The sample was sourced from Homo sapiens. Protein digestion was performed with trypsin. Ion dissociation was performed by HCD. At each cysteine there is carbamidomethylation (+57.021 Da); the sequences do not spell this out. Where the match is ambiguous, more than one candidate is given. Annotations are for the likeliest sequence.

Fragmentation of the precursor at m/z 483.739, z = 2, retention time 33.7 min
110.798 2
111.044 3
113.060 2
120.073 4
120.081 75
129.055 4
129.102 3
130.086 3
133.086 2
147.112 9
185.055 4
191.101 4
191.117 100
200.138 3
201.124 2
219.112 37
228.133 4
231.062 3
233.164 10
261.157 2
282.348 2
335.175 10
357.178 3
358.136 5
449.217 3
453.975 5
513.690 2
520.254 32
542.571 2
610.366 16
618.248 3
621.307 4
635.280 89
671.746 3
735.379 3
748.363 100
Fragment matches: y(1) +K = 147.112 | y(3) +GM = 335.175 | y(4) +N = 449.217 | y(5) +A = 520.254 | y(6) +D = 635.280 | y(7) +I = 748.363 | b(2) +AF = 219.112 | y(1)-H2O = 129.102 | y(1)-NH3 = 130.086 | y(6)-NH3 = 618.248 | a(2) = 191.117 | int FI-CO = 233.164 | int FI = 261.157 | int DANG = 358.136 | imm. F = 120.081
Suggested sequence: AFIDANGMK
ID confidence: high
Mods: none | Neutral mass: 965.463 Da | Stretches of unproven order: A1-F2, G7-M8